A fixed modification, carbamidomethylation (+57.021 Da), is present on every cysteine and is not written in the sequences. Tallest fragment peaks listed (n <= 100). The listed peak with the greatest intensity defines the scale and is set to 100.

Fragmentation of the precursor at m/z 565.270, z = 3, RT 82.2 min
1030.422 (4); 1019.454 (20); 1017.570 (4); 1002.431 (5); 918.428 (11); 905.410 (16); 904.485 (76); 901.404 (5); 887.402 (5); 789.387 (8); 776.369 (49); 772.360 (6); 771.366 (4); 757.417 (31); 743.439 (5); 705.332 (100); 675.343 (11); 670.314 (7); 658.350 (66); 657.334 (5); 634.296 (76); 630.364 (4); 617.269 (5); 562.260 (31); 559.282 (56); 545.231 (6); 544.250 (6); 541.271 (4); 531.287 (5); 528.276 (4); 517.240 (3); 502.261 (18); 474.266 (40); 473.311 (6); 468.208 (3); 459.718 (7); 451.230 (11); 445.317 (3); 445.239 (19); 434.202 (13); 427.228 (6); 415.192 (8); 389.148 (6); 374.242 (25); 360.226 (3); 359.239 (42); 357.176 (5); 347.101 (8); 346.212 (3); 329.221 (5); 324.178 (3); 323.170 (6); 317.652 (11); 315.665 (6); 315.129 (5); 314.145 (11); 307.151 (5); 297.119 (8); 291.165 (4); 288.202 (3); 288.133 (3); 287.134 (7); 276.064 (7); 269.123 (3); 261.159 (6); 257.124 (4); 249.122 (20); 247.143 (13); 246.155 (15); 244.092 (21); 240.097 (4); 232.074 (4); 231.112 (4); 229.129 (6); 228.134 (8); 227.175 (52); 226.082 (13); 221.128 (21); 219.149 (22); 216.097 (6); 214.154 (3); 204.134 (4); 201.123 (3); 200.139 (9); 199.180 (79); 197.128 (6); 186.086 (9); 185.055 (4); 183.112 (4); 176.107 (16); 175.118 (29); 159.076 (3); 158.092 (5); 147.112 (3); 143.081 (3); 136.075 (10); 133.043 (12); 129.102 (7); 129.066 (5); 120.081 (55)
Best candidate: FTGQQINEAACDLAR (99%)
PTMs: only the fixed ones | Chemical formula: C70H112N22O25S | Calculated mass: 1692.7890 Da | Intensity explained: 55% | Bond coverage: 12 of 14 | Neutral mass: 1692.788 Da
Labelled peaks:
immonium F: 120.081
immonium C(cam): 133.043
int. AA: 143.081
y1-17: 158.092
int. TG: 159.076
y1: 175.118
int. GQ: 186.086
int. IN-28: 200.139
int. NE-28: 216.097
a2: 221.128
int. NE-18: 226.082
int. IN: 228.134
y2-17: 229.129
b2-18: 231.112
int. AC: 232.074
int. NE: 244.092
y2: 246.155
b2: 249.122
int. QQ: 257.124
int. TGQ-18: 269.123
int. CD: 276.064
int. TGQ: 287.134
b3-18: 288.133
int. NEA-18: 297.119
int. GQQ: 314.145
int. NEA: 315.129
y5^2: 317.652
int. ACD: 347.101
int. INE: 357.176
y3: 359.239
int. CDL: 389.148
int. TGQQ: 415.192
int. GQQI: 427.228
b4: 434.202
y4: 474.266
b5-18: 544.250
b5-17: 545.231
b5: 562.260
y5-17: 617.269
y5: 634.296
b6-18: 657.334
b6: 675.343
y6: 705.332
b7-17: 772.360
y7: 776.369
b7: 789.387
y8-18: 887.402
b8-17: 901.404
y8: 905.410
b8: 918.428
y9-17: 1002.431
y9: 1019.454

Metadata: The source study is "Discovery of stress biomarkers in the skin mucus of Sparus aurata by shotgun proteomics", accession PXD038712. Source species: Sparus aurata. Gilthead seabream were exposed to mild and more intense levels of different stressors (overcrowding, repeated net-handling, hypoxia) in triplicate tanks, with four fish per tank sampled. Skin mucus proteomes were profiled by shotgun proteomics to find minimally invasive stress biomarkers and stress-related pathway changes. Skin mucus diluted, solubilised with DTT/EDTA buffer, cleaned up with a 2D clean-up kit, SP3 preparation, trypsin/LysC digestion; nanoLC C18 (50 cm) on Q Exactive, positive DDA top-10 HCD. Sample conditions: material: skin mucus; treatment: hypoxia. Proteins were digested with trypsin. The instrument was Q Exactive.